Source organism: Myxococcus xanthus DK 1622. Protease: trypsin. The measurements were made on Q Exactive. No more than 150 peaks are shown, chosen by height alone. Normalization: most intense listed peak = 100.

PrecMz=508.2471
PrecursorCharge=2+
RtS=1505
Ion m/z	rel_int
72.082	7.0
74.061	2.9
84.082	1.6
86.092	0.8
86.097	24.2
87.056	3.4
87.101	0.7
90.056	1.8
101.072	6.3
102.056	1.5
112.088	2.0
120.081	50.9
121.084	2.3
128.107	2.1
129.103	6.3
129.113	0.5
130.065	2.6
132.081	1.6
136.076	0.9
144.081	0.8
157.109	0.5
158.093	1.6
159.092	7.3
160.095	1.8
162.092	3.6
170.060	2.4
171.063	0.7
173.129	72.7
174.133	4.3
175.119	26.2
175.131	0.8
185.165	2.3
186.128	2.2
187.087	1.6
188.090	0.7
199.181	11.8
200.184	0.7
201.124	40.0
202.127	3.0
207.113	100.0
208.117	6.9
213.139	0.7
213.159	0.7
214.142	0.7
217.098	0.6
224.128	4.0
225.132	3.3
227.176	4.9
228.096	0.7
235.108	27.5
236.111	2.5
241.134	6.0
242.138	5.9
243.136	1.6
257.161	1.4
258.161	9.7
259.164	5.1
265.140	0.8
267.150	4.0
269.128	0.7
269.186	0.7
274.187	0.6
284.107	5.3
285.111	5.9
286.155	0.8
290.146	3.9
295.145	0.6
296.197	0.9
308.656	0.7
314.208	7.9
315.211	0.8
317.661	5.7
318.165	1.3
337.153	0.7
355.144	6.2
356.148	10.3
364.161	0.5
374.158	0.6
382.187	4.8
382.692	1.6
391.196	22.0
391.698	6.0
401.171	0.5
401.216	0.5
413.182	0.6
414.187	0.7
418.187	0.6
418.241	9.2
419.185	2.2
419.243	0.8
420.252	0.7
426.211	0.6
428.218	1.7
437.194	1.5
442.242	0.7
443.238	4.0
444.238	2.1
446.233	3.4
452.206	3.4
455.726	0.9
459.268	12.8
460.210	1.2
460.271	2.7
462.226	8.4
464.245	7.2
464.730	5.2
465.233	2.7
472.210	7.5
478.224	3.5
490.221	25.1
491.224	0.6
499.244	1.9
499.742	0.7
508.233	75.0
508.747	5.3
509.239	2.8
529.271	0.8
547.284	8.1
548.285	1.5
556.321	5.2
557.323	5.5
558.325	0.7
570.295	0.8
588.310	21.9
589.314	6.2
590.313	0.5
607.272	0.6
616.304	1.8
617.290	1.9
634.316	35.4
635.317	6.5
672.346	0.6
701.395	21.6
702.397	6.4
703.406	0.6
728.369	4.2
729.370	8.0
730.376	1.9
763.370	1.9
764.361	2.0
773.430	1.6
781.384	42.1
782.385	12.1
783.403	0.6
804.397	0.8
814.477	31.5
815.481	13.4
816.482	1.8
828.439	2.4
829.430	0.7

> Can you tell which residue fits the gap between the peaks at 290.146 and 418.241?
The residue mass of lysine (K) is 128.095, which matches the gap of 128.095.

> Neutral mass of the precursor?
The neutral mass is 1014.480 Da, from (m/z − 1.00728) × 2.

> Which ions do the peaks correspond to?
207.113 a_2 | 120.081 Imm-F | 781.384 y_6 | 634.316 y_5 | 235.108 b_2 | 175.119 y_1 | 391.196 y_6++ | 782.385 y_6 13C | 418.241 y_3 | 547.284 y_4 | 208.117 a_2 13C | 635.317 y_5 13C | 391.698 y_6++ 13C | 317.661 y_5++ | 464.730 y_7++ | 382.187 y_6-H2O++ | 267.150 internal FF-CO | 290.146 y_2 | 465.233 y_7++ 13C | 236.111 b_2 13C | 121.084 Imm-F 13C | 764.361 y_6-NH3 | 112.088 Imm-R-NH3 | 763.370 y_6-H2O | 499.244 precursor-H2O++ | 617.290 y_5-NH3 | 616.304 y_5-H2O | 84.082 Imm-K-NH3 | 382.692 y_6-H2O++ 13C | 158.093 y_1-NH3 | 102.056 Imm-E | 548.285 y_4 13C | 318.165 y_5++ 13C | 455.726 y_7-H2O++ | 419.243 y_3 13C | 529.271 y_4-H2O | 265.140 y_4-H2O++ | 308.656 y_5-H2O++ | 499.742 precursor-H2O++ 13C | 295.145 internal FF | 217.098 b_2-H2O | 401.216 y_3-NH3 | 157.109 y_1-H2O | 129.113 Imm-R

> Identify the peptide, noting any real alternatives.
SFFSEKDR
How sure: 99%

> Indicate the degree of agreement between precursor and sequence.
The m/z calculates to 508.2458, so the error is +2.5 ppm.

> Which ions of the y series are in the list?
y1, y2, y3, y4, y5, y6 and y7.

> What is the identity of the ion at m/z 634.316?
m/z 634.316 corresponds to y_5, i.e. the last 5 residues (SEKDR), charge 1+.

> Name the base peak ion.
The peak at m/z 207.113 is assigned to a_2, which represents the first 2 residues (SF), charge 1+, minus CO.